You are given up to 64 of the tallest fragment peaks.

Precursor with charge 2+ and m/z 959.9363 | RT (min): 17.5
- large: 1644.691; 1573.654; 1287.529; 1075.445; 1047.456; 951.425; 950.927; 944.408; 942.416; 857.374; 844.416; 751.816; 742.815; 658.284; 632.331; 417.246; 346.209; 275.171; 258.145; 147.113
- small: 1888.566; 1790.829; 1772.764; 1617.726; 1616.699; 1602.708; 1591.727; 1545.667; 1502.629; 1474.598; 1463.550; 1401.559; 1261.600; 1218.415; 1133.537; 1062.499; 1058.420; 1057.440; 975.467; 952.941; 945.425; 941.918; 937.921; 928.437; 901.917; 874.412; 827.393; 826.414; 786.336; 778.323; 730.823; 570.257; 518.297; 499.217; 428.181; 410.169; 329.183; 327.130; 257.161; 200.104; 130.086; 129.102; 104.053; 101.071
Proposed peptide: [+42.0106]-ERNTDQASMPDNTAAQK, 99%
Modified residues: acetylation on the N-terminus
Calculated mass: 1917.8487 Da
Explained intensity: 91%
Bonds covered: 13 of 16
Measured neutral mass: 1917.858 Da
Peaks accounted for:
- 101.071: immonium Q
- 104.053: immonium M
- 129.102: y1-18
- 130.086: y1-17
- 147.113: y1
- 200.104: internal QA
- 257.161: y2-18
- 258.145: y2-17
- 275.171: y2
- 327.130: internal PDN
- 329.183: y3-17
- 346.209: y3
- 417.246: y4
- 428.181: internal PDNT
- 499.217: internal PDNTA
- 518.297: y5
- 570.257: internal PDNTAA
- 632.331: y6
- 658.284: b5
- 730.823: y14-17^2+
- 742.815: b13-18^2+
- 751.816: b13^2+
- 778.323: b14-18^2+
- 786.336: b6
- 826.414: y8-18
- 827.393: y8-17
- 844.416: y8
- 857.374: b7
- 874.412: y16^2+
- 944.408: b8
- 950.927: p-18^2+
- 951.425: p-17^2+
- 975.467: y9
- 1047.456: a9
- 1057.440: b9-18
- 1058.420: b9-17
- 1062.499: y10
- 1075.445: b9
- 1133.537: y11
- 1261.600: y12
- 1287.529: b11
- 1401.559: b12
- 1502.629: b13
- 1545.667: a14
- 1573.654: b14
- 1591.727: y15
- 1616.699: a15
- 1644.691: b15
- 1772.764: b16

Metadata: Sampled organism(s): Homo sapiens. Protease: trypsin. Fragmented using HCD.